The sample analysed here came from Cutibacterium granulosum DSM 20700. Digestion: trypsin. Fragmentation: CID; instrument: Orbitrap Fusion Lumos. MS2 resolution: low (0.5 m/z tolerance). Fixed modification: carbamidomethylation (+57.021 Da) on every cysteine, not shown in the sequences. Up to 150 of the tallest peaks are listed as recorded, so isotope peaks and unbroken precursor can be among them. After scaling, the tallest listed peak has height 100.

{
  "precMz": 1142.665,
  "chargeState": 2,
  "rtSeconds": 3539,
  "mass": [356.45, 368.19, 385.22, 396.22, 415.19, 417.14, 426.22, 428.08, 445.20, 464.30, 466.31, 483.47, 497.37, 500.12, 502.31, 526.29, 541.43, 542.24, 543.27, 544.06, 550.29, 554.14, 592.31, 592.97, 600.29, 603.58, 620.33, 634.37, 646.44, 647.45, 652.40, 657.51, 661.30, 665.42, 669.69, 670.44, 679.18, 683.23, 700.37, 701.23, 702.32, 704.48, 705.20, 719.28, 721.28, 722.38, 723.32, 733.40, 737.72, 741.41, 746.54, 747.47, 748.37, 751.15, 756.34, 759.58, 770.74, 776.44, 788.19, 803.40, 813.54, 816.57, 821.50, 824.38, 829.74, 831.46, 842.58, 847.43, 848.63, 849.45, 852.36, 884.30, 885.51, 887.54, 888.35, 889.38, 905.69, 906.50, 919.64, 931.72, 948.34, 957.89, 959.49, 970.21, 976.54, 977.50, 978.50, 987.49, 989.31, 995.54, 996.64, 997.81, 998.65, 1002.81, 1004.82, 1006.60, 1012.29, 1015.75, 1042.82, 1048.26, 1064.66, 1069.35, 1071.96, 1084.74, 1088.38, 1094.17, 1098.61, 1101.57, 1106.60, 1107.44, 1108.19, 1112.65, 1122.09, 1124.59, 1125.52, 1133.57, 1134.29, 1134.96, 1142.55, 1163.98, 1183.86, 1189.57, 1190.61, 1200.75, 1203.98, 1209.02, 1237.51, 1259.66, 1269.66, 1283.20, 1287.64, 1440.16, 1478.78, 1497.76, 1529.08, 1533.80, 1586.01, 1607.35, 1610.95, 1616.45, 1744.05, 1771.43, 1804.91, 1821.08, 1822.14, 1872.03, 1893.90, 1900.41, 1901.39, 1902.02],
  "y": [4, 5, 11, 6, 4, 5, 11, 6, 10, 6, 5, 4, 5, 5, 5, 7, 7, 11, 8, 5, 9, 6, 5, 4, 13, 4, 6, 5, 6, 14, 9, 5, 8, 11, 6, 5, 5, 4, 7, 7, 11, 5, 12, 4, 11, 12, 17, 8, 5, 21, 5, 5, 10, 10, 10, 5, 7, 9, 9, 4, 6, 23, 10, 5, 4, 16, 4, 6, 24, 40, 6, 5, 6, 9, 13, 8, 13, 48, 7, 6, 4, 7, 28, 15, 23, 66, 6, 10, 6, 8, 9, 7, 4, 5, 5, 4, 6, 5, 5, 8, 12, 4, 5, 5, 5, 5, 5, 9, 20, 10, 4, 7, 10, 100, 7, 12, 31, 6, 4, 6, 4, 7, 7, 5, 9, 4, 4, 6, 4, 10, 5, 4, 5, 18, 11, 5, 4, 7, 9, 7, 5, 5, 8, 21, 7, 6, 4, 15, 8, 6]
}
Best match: RPPIPIIGGTVVSIQGGQELPR
Match confidence: almost certain
Modifications: none
Intensity explained: 14%
Backbone bonds with an ion: 11 of 21
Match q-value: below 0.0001
Order not shown by the fragments: P2-I4, P5-I6, G9-T10, S13-Q15, G17-E19, L20-R22
Annotated peaks: y3 at 385.22 | b4 at 464.30 | y4-NH3 at 497.37 | a6 at 646.44 | b6-NH3 at 657.51 | y14++ at 721.28 | y7 at 756.34 | a7 at 759.58 | a8 at 816.57 | b10 at 1002.81 | y21++ at 1064.66 | b11 at 1101.57 | precursor-H2O++ at 1133.57 | b12 at 1200.75 | y15 at 1497.76 | b15 at 1529.08 | b16 at 1586.01 | y16 at 1610.95 | y18 at 1821.08 | y18 isotope at 1822.14